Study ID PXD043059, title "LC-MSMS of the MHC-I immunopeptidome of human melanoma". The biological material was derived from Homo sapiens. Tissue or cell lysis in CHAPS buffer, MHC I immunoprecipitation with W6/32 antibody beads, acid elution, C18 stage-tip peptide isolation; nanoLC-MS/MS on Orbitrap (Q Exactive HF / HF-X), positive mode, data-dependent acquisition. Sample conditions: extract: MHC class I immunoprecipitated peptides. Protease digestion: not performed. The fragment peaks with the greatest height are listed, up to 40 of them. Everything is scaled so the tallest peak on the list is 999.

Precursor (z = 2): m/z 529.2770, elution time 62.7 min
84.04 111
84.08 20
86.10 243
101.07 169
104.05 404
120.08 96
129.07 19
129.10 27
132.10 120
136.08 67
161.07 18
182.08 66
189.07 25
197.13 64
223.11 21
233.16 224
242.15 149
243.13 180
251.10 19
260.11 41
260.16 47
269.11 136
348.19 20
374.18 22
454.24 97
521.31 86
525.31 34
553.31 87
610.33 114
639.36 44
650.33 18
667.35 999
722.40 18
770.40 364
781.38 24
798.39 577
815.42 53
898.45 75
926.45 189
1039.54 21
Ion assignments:
- b7, 667.35
- b8, 798.39
- imm(M), 104.05
- a8, 770.40
- imm(L/I), 86.10
- b9, 926.45
- y2-NH3, 243.13
- imm(Q), 101.07
- y2-H2O, 242.15
- y1, 132.10
- b6, 610.33
- imm(E-H2O), 84.04
- b4, 454.24
- b5, 553.31
- a9, 898.45
- y2, 260.16
- a7, 639.36
- int(MQ), 260.11
- a5, 525.31
- int(GM), 189.07
- int(GM-CO), 161.07
- b7-NH3, 650.33
Suggested sequence: RPAEVGGMQL (prob. 0.99)
Error: +0.8 ppm
Backbone bonds with an ion: 6 of 9
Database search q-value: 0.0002
Source protein: Deoxyuridine 5'-triphosphate nucleotidohydrolase, mitochondrial (DUT, P33316)
Stretches of unproven order: R1-E4